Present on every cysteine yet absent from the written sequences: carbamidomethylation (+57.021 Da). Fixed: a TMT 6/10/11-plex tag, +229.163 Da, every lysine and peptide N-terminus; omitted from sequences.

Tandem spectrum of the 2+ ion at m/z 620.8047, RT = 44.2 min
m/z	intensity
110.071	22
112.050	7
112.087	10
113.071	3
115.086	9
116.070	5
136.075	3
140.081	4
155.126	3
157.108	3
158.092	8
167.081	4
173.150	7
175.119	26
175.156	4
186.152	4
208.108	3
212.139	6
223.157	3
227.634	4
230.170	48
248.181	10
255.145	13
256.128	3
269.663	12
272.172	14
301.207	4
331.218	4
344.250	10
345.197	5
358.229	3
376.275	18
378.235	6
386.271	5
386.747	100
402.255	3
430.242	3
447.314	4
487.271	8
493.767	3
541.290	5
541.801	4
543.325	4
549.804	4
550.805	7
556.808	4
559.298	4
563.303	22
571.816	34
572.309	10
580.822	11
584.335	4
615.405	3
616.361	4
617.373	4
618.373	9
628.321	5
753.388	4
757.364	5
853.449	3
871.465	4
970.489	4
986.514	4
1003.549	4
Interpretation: RES(+79.97)WTPR 50%; RESWT(+79.97)PR 50%
Protein match: Zinc finger FYVE domain-containing protein 26 (ZFYVE26, Q68DK2)
Organism: Homo sapiens
Neutral mass: 1239.595 Da
Assigned peaks, taking the likeliest candidate: 175.119 y1, 272.172 y2, 559.298 y4, 386.271 b1, 157.108 y1-H2O, 158.092 y1-NH3, 255.145 y2-NH3, 541.290 y4-H2O, 628.321 y5-H3PO4, 757.364 y6-H3PO4, 584.335 b3-H3PO4, 871.465 b5-H3PO4, 571.816 p-H3PO4^2+, 112.087 imm(R-NH3), 230.170 intact tag

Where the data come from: Source species: Homo sapiens. Sample details: strain: HuCCT1; material: biliary tract cancer cells; extract: IMAC phosphopeptide enrichment. The proteins were cleaved with trypsin. The mass spectrometer was Q Exactive.